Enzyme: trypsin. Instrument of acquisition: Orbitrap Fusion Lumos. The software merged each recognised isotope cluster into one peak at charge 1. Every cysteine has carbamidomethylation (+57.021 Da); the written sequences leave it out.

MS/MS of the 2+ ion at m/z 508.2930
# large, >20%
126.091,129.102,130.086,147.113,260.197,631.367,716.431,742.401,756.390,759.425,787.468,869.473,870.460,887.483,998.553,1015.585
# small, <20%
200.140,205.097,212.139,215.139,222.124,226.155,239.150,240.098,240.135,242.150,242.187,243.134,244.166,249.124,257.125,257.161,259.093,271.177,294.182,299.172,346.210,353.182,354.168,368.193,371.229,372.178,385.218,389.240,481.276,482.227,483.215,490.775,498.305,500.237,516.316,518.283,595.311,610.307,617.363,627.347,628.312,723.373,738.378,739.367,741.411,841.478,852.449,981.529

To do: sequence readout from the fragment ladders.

The precursor ion (m/z 508.2930, charge 2+) has a neutral mass of 1014.571 Da.

In the y series, reading runs from the C-terminus and begins at water plus a proton (19.018):
y1 147.113: +128.095 = K
y2 260.197: +113.084 = L/I
y3 389.240: +129.043 = E
y4 518.283: +129.043 = E
y5 631.367: +113.084 = L/I
y6 759.425: +128.058 = Q
y7 887.483: +128.058 = Q
Delta (MH+ - last y): 128.10 = K

Starting from a proton (1.007), the b series reads from the N-terminus:
b2 257.161: +256.154 = perhaps K + Q (order unknown)
b3 385.218: +128.057 = Q
b4 498.305: +113.087 = L/I
b5 627.347: +129.042 = E
b6 756.390: +129.043 = E
b7 869.473: +113.083 = L/I
Taking water and the last b ion from MH+ leaves 128.10 = K

Calculated mass 1014.571 Da; matched peptide KQQLEELK. Caveat: nothing in these steps tells L from I.

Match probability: 99%
Ion assignments:
| m/z | ion |
|---|---|
| 1015.585 | prec |
| 129.102 | y1-H2O |
| 260.197 | y2 |
| 147.113 | y1 |
| 887.483 | y7 |
| 870.460 | y7-NH3 |
| 759.425 | y6 |
| 756.390 | b6 |
| 869.473 | b7 |
| 742.401 | y6-NH3 |
| 130.086 | y1-NH3 |
| 631.367 | y5 |
| 518.283 | y4 |
| 240.135 | b2-NH3 |
| 741.411 | y6-H2O |
| 372.178 | internal LEE |
| 739.367 | b6-NH3 |
| 371.229 | y3-H2O |
| 239.150 | b2-H2O |
| 389.240 | y3 |
| 257.161 | b2 |
| 627.347 | b5 |
| 259.093 | internal EE |
| 368.193 | b3-NH3 |
| 385.218 | b3 |
| 243.134 | internal LE |
| 500.237 | internal QLEE |
| 354.168 | internal LEE-H2O |
| 498.305 | b4 |
| 242.187 | y2-H2O |
| 841.478 | a7 |
| 257.125 | internal QQ |
| 852.449 | b7-NH3 |
| 481.276 | b4-NH3 |
| 215.139 | internal LE-CO |
| 242.150 | internal QL |
| 738.378 | b6-H2O |